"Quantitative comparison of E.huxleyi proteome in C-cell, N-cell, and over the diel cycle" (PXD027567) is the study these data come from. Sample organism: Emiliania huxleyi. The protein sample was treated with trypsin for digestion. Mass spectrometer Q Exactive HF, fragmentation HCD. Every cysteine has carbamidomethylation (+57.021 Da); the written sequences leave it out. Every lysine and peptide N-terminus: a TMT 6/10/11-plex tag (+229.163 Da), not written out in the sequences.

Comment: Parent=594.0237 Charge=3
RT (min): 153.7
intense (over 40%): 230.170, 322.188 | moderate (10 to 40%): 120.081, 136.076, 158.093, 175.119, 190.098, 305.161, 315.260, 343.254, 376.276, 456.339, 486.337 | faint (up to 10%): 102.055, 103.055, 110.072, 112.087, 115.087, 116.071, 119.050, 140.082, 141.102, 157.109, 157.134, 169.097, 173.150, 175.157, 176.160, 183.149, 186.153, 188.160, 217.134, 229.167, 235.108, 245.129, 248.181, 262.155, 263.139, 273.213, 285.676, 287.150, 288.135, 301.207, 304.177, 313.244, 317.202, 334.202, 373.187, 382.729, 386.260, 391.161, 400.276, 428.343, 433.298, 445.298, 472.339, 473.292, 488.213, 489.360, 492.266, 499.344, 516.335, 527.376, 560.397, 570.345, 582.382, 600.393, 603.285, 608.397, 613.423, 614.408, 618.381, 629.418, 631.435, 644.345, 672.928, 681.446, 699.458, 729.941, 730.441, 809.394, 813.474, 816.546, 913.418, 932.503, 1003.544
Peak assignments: 322.188 = y2, 230.170 = whole tag, 175.119 = y1, 343.254 = b1, 120.081 = Imm-F, 456.339 = b2, 158.093 = y1-17, 315.260 = a1, 305.161 = y2-17, 486.337 = b5^2, 527.376 = b3, 217.134 = PF-28 internal, 112.087 = Imm-R-17, 245.129 = PF internal, 730.441 = KPFQ internal, 729.941 = b9^2, 809.394 = y6, 157.109 = y1-18, 488.213 = PFQD internal, 428.343 = a2, 614.408 = b4, 608.397 = b7^2, 373.187 = PFQ internal, 445.298 = SK internal, 391.161 = FQD internal, 516.335 = ASK internal, 304.177 = y2-18, 629.418 = IASK internal
Hits:
* LIASKPFQDFR	very high
Mods: only the fixed ones; Calculated mass: 1779.0449 Da; Error: +2.5 ppm; Intensity explained: 66%; Bonds covered: 8 of 10